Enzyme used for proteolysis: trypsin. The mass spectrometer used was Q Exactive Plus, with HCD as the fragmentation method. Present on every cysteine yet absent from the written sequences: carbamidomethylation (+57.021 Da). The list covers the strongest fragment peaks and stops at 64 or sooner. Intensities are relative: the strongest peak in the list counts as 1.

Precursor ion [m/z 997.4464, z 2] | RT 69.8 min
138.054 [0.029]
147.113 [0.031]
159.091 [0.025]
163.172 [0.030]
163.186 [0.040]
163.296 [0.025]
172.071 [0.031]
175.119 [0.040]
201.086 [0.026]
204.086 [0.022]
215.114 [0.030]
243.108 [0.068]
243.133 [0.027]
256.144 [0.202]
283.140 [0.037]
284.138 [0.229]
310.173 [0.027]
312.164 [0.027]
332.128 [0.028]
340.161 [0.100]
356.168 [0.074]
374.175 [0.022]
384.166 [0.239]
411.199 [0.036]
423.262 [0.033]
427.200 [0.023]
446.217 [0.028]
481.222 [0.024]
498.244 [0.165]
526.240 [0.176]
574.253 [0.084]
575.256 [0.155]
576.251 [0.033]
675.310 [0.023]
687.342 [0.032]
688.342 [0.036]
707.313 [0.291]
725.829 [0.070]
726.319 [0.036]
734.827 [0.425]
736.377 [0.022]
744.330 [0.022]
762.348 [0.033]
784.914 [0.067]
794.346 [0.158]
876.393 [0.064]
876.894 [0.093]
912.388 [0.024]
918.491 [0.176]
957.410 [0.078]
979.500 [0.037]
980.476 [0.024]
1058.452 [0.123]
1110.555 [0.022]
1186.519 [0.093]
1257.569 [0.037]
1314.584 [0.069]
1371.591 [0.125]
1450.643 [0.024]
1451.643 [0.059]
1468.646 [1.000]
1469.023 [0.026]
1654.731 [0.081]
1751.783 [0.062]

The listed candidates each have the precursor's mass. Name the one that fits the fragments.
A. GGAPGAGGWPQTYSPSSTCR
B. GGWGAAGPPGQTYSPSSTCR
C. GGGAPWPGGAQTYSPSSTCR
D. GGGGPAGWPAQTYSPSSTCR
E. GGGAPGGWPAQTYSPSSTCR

GGGAPWPGGAQTYSPSSTCR, option C.

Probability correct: 99%
Labelled peaks:
ion	m/z
W immonium	159.091
b3	172.071
y1	175.119
a4	215.114
b4	243.108
int PW-CO	256.144
int GGAP	283.140
int PW	284.138
a5	312.164
b5	340.161
int PGGAQ	411.199
a6	498.244
b6	526.240
y6	707.313
y14-H2O^2+	725.829
y14-NH3^2+	726.319
y14^2+	734.827
y7	794.346
y16^2+	876.393
y16^2+ M+1	876.894
y8	957.410
y9	1058.452
y10	1186.519
y12	1314.584
y13	1371.591
y14-H2O	1450.643
y14	1468.646
y15	1654.731
y16	1751.783